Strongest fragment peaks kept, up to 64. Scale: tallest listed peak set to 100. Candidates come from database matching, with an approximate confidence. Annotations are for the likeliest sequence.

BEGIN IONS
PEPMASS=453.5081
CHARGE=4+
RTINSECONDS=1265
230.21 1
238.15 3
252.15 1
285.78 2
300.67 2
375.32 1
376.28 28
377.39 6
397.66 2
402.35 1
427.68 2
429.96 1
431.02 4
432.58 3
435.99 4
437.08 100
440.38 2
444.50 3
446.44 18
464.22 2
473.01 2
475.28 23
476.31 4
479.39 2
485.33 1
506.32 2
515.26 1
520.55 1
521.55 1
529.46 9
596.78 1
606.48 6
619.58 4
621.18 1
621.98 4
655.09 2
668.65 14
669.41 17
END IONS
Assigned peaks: y1 +K(+229.16) = 376.28, y2 +V = 475.28, y2(2+) = 238.15, b2 +(+229.16)-FE = 506.32, b7(2+) = 529.46, b9(2+) +PT(-18.01) = 619.58, b10(2+) +V = 668.65, y2+i = 476.31
Putative IDs: {"(+229.16)-FEDHEGLPT(-18.01)VVK(+229.16)": "80%"}

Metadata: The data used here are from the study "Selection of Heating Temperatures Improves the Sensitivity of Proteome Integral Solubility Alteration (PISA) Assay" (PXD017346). Sample from Homo sapiens. Conditions of this sample: material: cell line lysate. The digestion used trypsin. Data were collected with CID fragmentation on Orbitrap Fusion. Low-resolution MS/MS; allow 0.5 m/z on fragment masses.